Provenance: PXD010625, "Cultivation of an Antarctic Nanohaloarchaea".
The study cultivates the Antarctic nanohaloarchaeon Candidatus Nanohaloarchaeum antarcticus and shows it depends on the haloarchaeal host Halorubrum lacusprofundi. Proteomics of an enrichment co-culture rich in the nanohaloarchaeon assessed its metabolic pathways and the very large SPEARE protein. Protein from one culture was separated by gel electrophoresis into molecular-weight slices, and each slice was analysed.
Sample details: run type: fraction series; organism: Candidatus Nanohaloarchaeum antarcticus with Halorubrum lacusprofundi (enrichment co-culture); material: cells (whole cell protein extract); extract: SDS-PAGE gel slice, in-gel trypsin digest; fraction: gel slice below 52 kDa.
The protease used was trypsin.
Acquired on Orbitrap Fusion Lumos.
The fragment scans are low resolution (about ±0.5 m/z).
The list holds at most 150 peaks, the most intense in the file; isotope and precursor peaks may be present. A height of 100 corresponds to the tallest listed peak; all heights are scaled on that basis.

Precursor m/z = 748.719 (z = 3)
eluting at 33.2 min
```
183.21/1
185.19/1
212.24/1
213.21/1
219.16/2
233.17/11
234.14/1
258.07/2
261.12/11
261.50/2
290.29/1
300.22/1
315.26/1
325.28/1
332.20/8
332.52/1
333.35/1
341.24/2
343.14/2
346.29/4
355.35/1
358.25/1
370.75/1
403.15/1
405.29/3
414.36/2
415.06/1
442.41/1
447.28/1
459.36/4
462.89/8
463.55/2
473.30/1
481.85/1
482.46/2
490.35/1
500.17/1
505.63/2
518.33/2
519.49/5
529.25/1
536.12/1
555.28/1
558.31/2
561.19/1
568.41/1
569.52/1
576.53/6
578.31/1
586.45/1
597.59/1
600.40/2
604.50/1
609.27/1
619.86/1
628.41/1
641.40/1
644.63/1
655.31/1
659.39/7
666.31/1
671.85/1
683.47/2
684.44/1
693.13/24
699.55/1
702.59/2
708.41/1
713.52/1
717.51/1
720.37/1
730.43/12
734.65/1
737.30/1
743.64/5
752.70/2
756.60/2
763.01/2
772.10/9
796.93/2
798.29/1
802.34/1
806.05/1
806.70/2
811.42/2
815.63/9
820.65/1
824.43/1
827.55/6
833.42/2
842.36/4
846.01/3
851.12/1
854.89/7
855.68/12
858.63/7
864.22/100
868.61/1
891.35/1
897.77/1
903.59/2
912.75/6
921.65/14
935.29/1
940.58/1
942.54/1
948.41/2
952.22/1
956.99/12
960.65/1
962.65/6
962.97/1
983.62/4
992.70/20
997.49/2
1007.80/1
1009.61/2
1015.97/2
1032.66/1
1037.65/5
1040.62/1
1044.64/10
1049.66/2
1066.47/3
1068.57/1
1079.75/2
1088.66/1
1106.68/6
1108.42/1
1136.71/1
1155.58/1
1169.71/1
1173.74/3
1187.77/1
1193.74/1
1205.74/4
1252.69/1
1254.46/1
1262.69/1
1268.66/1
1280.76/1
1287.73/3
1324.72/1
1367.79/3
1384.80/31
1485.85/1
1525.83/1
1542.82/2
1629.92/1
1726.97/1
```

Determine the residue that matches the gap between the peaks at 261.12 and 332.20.
A residue mass of 71.04, that of alanine (A), matches the observed gap of 71.08.

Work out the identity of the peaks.
346.29 -> y4, 459.36 -> y5, 558.31 -> y6, 659.39 -> y7, 730.43 -> y8, 858.63 -> y9, 1044.64 -> y10, 1173.74 -> y11, 1287.73 -> y12, 1384.80 -> y13, 693.13 -> y13^2, 743.64 -> y14^2, 772.10 -> y15^2, 815.63 -> y16^2, 864.22 -> y17^2, 921.65 -> y18^2, 956.99 -> y19^2, 992.70 -> y20^2, 261.12 -> b2, 332.20 -> b3, 518.33 -> b5, 1367.79 -> y13-NH3, 855.68 -> y17-NH3^2, 983.62 -> y20-H2O^2, 842.36 -> b9-H2O, 233.17 -> a2

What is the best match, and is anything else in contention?
1) LFAADPSGTPNEWKATVIGGGR, secure

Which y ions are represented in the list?
y4, y5, y6, y7, y8, y9, y10, y11, y12, y13, y14, y15, y16, y17, y18, y19 and y20.

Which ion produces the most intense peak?
At m/z 864.22: y17^2, corresponding to the last 17 residues (PSGTPNEWKATVIGGGR), charge 2+.